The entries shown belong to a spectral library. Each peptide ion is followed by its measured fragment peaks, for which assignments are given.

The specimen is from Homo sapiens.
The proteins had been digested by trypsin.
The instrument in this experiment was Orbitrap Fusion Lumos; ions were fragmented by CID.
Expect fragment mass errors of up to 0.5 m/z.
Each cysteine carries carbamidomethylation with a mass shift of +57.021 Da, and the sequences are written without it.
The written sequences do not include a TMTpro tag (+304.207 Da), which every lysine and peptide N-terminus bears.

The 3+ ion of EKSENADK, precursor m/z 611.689
838.81/100.0 <a2>, 839.30/96.6, 838.33/92.3, 839.80/90.0, 840.30/50.4,
590.77/37.1, 590.31/34.7 <b5-H2O++ or b5-NH3++>, 837.82/31.1, 451.26/29.1 <y1>, 691.79/26.5,
591.33/21.6, 802.33/20.3, 840.80/19.2, 692.23/18.8 <b7++ or y7-NH3++>, 837.33/18.8,
603.81/18.0, 603.30/14.8, 1067.44/14.4, 836.86/13.7, 1069.46/13.1,
541.76/12.7 <b4++>, 605.76/12.7 <precursor-H2O+++>, 1068.45/11.4, 802.80/11.3, 1066.45/11.0,
751.31/10.6 <y4>, 830.87/10.4, 829.86/10.2, 830.34/10.1, 589.71/9.9,
1065.46/9.4, 548.33/9.3 <y2-H2O>, 602.72/9.2, 1064.45/9.1, 434.23/9.1 <b1>,
829.30/8.9, 700.78/8.7 <y7++>, 700.27/8.5, 566.31/8.3 <y2>, 692.76/8.1,
532.21/8.0, 602.24/8.0, 604.30/7.7, 598.75/7.6 <b5++>, 1063.47/6.8,
852.33/6.8, 574.81/6.7, 634.25/6.6 <b6++>, 230.12/6.4, 831.35/6.3,
452.24/6.2 <y1 13C>, 576.35/6.1, 561.78/5.8, 593.23/5.8, 542.21/5.7,
637.32/5.5 <y3>, 1070.48/5.5, 532.76/5.2, 575.31/5.2, 803.33/5.0,
594.22/4.7, 581.79/4.6, 828.28/4.6, 591.86/4.6
Probability: 0.95